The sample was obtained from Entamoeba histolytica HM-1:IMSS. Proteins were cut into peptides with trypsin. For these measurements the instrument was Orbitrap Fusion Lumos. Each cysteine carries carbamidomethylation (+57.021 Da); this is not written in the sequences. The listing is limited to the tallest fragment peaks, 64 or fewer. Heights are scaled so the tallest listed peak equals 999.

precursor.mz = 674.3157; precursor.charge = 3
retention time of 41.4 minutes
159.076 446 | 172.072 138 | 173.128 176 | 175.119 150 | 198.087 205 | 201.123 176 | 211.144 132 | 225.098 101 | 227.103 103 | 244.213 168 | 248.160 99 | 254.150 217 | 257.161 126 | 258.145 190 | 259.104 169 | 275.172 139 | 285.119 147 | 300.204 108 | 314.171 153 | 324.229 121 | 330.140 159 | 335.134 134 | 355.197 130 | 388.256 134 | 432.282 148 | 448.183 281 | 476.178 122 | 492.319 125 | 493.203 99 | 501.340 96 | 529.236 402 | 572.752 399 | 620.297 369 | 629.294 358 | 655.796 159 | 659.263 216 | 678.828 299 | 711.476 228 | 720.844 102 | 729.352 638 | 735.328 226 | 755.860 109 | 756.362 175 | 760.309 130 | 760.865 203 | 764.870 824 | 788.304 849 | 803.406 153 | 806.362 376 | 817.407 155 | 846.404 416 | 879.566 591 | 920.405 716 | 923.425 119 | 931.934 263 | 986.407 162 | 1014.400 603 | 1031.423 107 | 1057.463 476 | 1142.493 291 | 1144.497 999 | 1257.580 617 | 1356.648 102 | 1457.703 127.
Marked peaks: {"y1": 175.119, "y5": 620.297, "y6": 735.328, "y7": 806.362, "y8": 920.405, "y9": 1057.463, "y9²⁺": 529.236, "y10": 1144.497, "y10²⁺": 572.752, "y11": 1257.580, "y11²⁺": 629.294, "y12": 1356.648, "y12²⁺": 678.828, "y13": 1457.703, "y13²⁺": 729.352, "y14²⁺": 764.870, "y15²⁺": 846.404, "y17²⁺": 931.934, "b2": 159.076, "b4": 330.140, "b5": 493.203, "y13-NH3²⁺": 720.844, "y14-H2O²⁺": 755.860, "y14-NH3²⁺": 756.362, "y17-NH3²⁺": 923.425, "b3-H2O": 198.087, "b5-NH3": 476.178, "internal GN": 172.072, "internal TV-CO": 173.128, "internal TV": 201.123, "internal SH": 225.098, "internal SGN": 259.104, "internal GNY": 335.134}
First choice: ASGNYATVISHNADNETTR 0.99
Mods: none | Calculated monoisotopic mass: 2019.9246 Da | Precursor error: +0.3 ppm | Bond coverage: 13 of 18 | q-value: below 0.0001 | Order not shown by the fragments: A1-S2, G3-N4, N15-T18
Likely interfering peptide: REDEEEPEKPAPIIIQK (3+), giving y2 275.172, y3 388.256, y4 501.340, b5 659.263, y6 711.476, b6 788.304, y8 879.566, b8 1014.400, b9 1142.493